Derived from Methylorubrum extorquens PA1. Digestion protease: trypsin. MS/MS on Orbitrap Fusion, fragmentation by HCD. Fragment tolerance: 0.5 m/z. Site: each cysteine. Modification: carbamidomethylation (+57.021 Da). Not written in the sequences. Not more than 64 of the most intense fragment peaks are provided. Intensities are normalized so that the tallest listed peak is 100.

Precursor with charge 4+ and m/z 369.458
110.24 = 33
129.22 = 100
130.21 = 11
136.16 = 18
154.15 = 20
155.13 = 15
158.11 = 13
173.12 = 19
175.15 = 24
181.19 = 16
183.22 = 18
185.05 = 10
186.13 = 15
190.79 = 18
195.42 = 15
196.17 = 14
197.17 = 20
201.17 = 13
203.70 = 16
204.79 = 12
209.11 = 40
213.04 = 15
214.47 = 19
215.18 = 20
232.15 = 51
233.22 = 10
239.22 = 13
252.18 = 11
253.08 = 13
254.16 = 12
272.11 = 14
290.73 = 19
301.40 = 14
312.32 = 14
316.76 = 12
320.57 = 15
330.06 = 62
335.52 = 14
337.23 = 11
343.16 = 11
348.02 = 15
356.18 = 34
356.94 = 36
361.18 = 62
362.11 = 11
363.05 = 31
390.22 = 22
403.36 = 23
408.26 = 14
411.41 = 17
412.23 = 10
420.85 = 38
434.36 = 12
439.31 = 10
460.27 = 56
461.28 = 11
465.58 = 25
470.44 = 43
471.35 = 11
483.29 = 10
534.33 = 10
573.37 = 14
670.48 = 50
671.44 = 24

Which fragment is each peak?
y1 +R = 175.15, y2 +G = 232.15, y3 +E = 361.18, y4 +V = 460.27, y5 +L = 573.37, y6 +P = 670.48, y10++ = 534.33, y10+++ = 356.94, b2 +HA = 209.11, b3 +K = 337.23, b4 +A = 408.26, b8++ = 403.36, y1-NH3 = 158.11, y3-H2O = 343.16, b4-H2O = 390.22, a2 or y3++ = 181.19, y3 iso1 = 362.11, y4 iso1 = 461.28, y6 iso1 = 671.44

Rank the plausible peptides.
HAKAPDGKPLVEGR 99%

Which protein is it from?
DJ-1/PfpI domain-containing protein (TK0001_0964, A0A2N9AJN6), residues 141 to 154.